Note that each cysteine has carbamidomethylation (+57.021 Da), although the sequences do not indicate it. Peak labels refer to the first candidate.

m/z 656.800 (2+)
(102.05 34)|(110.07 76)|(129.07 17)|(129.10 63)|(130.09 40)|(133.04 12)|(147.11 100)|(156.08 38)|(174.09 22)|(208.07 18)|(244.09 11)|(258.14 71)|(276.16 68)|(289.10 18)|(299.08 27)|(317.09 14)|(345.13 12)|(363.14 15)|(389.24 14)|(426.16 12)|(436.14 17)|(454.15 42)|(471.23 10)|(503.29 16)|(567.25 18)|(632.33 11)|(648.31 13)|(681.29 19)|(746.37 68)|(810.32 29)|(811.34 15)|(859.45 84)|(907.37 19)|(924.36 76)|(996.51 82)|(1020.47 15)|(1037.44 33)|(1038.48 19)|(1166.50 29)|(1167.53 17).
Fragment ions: {"imm(E)": 102.05, "imm(H)": 110.07, "a1": 129.07, "y1-H2O": 129.10, "y1-NH3": 130.09, "imm(C(cam))": 133.04, "y1": 147.11, "internal-NE": 244.09, "y2-H2O": 258.14, "y2": 276.16, "a2": 289.10, "b2-H2O": 299.08, "b2": 317.09, "y3": 389.24, "a3": 426.16, "b3-H2O": 436.14, "b3": 454.15, "y4": 503.29, "y5": 632.33, "y6": 746.37, "b6": 810.32, "y7": 859.45, "b7": 924.36, "y8": 996.51, "b8": 1037.44, "b9": 1166.50}
Assignment: (ac)-NCHLNENIEK
Probability correct: 0.99
Chemical formula: C53H85N17O20S
Theoretical neutral mass: 1311.5877 Da
Bonds covered: 8 of 9
Neutral mass: 1311.585 Da
Residues whose order the peaks leave open: N1-C2

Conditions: This one is from Homo sapiens. Protease for the digest: trypsin. MS2 fragmentation method: HCD.